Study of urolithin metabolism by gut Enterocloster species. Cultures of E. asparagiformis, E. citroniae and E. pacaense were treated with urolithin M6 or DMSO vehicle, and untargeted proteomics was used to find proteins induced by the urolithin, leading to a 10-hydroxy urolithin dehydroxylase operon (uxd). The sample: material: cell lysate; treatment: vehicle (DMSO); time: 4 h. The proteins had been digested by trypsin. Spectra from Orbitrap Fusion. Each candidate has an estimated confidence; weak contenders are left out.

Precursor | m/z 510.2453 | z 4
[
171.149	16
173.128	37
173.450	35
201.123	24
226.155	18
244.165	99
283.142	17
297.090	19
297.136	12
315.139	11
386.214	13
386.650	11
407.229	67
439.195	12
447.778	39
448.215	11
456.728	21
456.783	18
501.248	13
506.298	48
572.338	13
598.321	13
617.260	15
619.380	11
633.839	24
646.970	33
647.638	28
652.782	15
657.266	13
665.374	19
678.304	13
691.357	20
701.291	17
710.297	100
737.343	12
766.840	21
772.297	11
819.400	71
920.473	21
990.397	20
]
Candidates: {"VSHDM[Oxidation]ADAFKDADIVYPK": 0.99}
Elemental formula: C90H136N22O30S
Calculated mass: 2036.9513 Da
Mass error: +0.4 ppm
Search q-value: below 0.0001
Order taken from the database: S2-D4, M5-A6, P17-K18
Annotation:
[
171.149	16 ?
173.128	37 ?
173.450	35 ?
201.123	24 ?
226.155	18 y2-H2O
244.165	99 y2
283.142	17 ?
297.090	19 ?
297.136	12 ?
315.139	11 ?
386.214	13 ?
386.650	11 b7++
407.229	67 y3
439.195	12 b4
447.778	39 ?
448.215	11 ?
456.728	21 ?
456.783	18 ?
501.248	13 ?
506.298	48 y4
572.338	13 ?
598.321	13 y10++
617.260	15 b11++
619.380	11 y5
633.839	24 y11++
646.970	33 y17+++
647.638	28 ?
652.782	15 b12++
657.266	13 b6
665.374	19 ?
678.304	13 ?
691.357	20 y12++
701.291	17 b13-H2O++
710.297	100 b13++
737.343	12 ?
766.840	21 b14++
772.297	11 b7
819.400	71 ?
920.473	21 y8
990.397	20 b9
]